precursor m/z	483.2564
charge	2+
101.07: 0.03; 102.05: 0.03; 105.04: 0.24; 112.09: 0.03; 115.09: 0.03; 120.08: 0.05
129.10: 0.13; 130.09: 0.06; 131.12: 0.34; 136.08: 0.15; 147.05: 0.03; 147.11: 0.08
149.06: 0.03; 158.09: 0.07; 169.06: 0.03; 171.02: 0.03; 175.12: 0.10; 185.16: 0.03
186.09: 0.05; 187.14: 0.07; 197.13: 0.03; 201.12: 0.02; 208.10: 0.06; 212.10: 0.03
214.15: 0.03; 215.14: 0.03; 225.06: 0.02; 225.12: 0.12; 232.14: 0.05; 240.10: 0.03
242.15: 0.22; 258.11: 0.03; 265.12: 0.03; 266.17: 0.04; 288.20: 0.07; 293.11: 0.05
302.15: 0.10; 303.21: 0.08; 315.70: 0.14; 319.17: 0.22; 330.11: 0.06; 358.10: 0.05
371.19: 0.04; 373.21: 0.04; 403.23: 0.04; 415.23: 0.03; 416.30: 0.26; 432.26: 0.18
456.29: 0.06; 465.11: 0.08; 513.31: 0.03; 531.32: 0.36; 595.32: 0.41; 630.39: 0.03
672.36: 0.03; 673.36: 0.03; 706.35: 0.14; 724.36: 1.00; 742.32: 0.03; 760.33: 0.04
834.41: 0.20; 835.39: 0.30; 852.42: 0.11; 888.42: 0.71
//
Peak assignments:
* 101.07 = imm. Q
* 102.05 = imm. E
* 112.09 = imm. R-NH3
* 136.08 = imm. Y
* 158.09 = y_1-NH3
* 175.12 = y_1
* 201.12 = int LS
* 214.15 = a_2
* 225.12 = b_2-NH3
* 232.14 = y_2
* 240.10 = int QE-H2O
* 242.15 = b_2
* 258.11 = int QE
* 265.12 = int EY-CO
* 293.11 = int EY
* 302.15 = y_3-NH3
* 319.17 = y_3
* 371.19 = b_3
* 415.23 = y_4-NH3
* 432.26 = y_4
* 595.32 = y_5
* 706.35 = y_6-H2O
* 724.36 = y_6
* 834.41 = y_7-H2O
* 835.39 = y_7-NH3
* 852.42 = y_7
Shortlist:
  LQEYLSGR (confidence 0.99)
Molecular formula: C42H68N12O14 | Monoisotopic mass: 964.4978 Da | Backbone bonds with an ion: 7 of 7 | From protein: Rho GTPase-activating protein 4 (ARHGAP4, P98171) | Organism: Homo sapiens | Measured neutral mass: 964.498 Da | Order not fixed by the main ion series: none

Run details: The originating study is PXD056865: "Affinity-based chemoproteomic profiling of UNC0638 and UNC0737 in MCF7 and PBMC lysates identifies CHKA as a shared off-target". Species sampled: Homo sapiens. Peptides were generated by digestion with trypsin. Instrument = Q Exactive. Fragments with a clear isotope pattern were recalculated as singly charged ions.